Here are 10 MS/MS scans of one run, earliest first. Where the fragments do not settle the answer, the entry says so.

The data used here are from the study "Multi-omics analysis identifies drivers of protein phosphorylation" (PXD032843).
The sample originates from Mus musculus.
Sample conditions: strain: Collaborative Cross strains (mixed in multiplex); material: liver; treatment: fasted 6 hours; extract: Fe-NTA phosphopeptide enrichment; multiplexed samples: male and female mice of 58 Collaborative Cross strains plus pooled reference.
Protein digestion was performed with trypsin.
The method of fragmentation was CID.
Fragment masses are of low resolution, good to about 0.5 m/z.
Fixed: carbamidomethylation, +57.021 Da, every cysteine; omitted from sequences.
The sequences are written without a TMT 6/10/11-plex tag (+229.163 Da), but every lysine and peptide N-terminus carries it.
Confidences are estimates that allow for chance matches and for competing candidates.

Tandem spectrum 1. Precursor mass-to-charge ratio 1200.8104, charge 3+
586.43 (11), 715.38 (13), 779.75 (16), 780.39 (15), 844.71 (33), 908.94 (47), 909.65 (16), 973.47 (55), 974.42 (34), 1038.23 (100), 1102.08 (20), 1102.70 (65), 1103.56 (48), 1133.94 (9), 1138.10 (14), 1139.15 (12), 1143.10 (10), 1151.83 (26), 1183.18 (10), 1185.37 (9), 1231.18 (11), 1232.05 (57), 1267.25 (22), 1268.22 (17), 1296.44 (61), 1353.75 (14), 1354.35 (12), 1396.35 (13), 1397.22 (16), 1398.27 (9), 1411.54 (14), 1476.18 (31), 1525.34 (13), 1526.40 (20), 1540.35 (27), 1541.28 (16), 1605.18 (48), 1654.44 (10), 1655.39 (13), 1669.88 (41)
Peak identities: none made
ID: unidentified
Precursor neutral mass: 3599.409 Da

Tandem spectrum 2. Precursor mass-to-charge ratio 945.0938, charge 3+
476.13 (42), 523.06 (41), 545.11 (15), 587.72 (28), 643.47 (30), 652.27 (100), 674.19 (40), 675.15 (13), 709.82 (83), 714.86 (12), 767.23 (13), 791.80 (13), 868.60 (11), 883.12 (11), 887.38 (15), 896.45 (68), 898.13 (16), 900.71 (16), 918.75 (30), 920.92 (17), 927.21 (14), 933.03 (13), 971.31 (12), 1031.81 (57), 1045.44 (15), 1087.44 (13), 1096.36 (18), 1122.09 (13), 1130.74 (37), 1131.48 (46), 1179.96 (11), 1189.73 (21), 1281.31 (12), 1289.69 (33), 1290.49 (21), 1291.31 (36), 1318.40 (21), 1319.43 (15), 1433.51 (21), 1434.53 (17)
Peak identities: none made
ID: DNLTLWTADSAGEEGGDWPEEPQS (uncertain)
Precursor neutral mass: 2832.260 Da

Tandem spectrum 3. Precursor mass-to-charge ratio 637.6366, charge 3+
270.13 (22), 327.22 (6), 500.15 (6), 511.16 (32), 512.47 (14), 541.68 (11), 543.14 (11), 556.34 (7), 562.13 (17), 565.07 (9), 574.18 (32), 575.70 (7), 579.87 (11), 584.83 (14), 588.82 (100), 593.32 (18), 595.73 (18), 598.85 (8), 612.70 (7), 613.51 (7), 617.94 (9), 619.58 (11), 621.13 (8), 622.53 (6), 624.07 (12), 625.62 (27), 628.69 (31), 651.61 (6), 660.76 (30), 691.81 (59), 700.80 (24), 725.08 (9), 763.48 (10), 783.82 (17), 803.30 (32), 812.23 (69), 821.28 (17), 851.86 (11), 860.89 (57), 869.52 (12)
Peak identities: none made
ID: no reliable match
Precursor neutral mass: 1909.888 Da

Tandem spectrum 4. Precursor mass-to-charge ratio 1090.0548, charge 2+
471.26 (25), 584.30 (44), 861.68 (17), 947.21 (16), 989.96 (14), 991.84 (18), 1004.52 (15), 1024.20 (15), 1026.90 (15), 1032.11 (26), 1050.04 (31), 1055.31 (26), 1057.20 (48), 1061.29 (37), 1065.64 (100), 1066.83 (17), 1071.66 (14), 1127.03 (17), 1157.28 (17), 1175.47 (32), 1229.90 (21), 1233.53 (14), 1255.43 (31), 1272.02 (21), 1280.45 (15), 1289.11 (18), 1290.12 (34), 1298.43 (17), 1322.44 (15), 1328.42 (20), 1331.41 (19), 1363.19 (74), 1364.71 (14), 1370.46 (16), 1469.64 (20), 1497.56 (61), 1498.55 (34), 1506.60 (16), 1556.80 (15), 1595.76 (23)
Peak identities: none made
ID: no confident match
Precursor neutral mass: 2178.095 Da

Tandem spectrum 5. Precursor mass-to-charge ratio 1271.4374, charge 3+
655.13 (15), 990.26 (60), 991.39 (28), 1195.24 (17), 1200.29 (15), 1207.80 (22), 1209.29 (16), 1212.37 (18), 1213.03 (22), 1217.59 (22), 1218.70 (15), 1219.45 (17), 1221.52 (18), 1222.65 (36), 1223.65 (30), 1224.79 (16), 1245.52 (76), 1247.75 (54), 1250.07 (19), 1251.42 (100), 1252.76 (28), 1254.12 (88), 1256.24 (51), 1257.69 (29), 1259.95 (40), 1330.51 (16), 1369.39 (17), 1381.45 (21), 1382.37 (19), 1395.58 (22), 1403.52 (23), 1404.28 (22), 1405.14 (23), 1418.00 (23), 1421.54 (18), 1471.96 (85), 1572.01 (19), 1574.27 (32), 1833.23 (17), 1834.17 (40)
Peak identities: none made
ID: no peptide assigned
Precursor neutral mass: 3811.290 Da

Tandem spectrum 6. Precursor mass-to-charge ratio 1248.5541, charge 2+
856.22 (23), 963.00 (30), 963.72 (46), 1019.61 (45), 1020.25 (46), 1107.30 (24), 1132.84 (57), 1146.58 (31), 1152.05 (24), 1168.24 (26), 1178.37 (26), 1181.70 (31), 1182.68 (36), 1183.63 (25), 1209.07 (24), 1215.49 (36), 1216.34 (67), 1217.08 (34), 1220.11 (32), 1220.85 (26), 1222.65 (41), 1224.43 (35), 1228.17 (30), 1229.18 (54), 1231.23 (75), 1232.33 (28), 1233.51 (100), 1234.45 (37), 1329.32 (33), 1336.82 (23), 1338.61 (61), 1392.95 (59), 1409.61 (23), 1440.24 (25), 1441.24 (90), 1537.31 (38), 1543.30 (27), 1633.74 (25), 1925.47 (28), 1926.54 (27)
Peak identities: none made
ID: no confident match
Precursor neutral mass: 2495.094 Da

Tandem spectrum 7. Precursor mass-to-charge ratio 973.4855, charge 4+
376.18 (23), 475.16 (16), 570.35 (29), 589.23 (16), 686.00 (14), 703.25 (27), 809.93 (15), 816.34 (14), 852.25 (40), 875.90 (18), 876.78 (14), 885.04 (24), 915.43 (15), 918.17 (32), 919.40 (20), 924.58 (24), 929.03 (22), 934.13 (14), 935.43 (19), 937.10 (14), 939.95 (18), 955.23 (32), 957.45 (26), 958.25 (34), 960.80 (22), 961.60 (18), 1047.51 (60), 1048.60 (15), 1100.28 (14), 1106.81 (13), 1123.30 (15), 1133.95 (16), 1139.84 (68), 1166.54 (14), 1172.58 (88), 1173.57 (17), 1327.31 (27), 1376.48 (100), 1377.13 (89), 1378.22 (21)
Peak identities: 376.18 (y1), 475.16 (y2), 589.23 (y3), 703.25 (y4), 816.34 (y5), 1139.84 (y8), 570.35 (y8²⁺), 1047.51 (b16²⁺), 1327.31 (b21²⁺), 1106.81 (y17²⁺ or y27³⁺), 1376.48 (b22²⁺ or b23-H3PO4²⁺)
ID: TELVESEQGS[Phospho]PNVHNYPDM[Oxidation]EAVPLLLNNVK (favoured) or TELVES[Phospho]EQGSPNVHNYPDM[Oxidation]EAVPLLLNNVK (outside chance) or TELVESEQGSPNVHNY[Phospho]PDM[Oxidation]EAVPLLLNNVK (outside chance) or T[Phospho]ELVESEQGSPNVHNYPDM[Oxidation]EAVPLLLNNVK (outside chance)
Positional isomers that this scan does not fully resolve.
Organism: Mus musculus | Precursor neutral mass: 3889.913 Da

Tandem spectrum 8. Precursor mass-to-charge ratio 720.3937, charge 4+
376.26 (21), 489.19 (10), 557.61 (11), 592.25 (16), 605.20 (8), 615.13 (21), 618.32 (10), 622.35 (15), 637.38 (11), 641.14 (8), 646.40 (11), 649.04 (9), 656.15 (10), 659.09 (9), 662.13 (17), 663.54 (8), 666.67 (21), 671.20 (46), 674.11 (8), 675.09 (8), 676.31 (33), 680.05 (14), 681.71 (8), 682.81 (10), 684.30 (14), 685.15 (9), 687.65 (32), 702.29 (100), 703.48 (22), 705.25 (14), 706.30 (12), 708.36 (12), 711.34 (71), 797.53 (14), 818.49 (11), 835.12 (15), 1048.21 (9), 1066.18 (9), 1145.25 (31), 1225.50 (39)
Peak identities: none made
ID: none found
Precursor neutral mass: 2877.546 Da

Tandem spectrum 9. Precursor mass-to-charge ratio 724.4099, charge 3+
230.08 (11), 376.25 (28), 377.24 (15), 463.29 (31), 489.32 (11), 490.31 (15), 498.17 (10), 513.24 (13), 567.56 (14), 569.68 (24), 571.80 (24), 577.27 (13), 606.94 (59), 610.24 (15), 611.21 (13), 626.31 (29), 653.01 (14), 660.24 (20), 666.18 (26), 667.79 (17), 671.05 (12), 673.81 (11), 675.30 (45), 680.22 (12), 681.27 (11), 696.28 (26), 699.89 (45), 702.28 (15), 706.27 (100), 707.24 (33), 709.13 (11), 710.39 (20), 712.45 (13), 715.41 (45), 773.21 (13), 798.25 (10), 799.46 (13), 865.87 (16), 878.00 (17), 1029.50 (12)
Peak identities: 773.21 (y7), 699.89 (b11²⁺), 878.00 (b15²⁺), 571.80 (y11²⁺ or b8²⁺), 1029.50 (y10 or b7)
ID: DTVLLEELGQASGLVLER (uncertain)
Precursor neutral mass: 2170.208 Da

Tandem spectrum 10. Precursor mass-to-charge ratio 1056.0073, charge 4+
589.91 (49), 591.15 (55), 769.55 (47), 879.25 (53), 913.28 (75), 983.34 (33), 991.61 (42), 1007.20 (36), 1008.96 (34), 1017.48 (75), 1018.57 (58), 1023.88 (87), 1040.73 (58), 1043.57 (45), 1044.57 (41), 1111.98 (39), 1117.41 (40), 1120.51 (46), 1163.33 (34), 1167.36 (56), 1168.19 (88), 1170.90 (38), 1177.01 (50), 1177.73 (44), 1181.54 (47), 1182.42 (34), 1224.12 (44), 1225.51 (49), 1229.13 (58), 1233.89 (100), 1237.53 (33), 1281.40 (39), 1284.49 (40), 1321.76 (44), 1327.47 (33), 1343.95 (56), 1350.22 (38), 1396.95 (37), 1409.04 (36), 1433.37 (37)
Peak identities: 589.91 (y6), 913.28 (y9), 1181.54 (y11), 1120.51 (y20²⁺), 1177.73 (y21²⁺), 1281.40 (b21²⁺), 1182.42 (y11 isotope)
ID: LGDNGEAFFVQETDNDQEIIPMYLATS[Phospho]PILSEGAAR (uncertain) or LGDNGEAFFVQETDNDQEIIPMYLAT[Phospho]SPILSEGAAR (outside chance) or LGDNGEAFFVQETDNDQEIIPMY[Phospho]LATSPILSEGAAR (outside chance)
Positional isomers that this scan does not fully resolve.
Precursor neutral mass: 4220.000 Da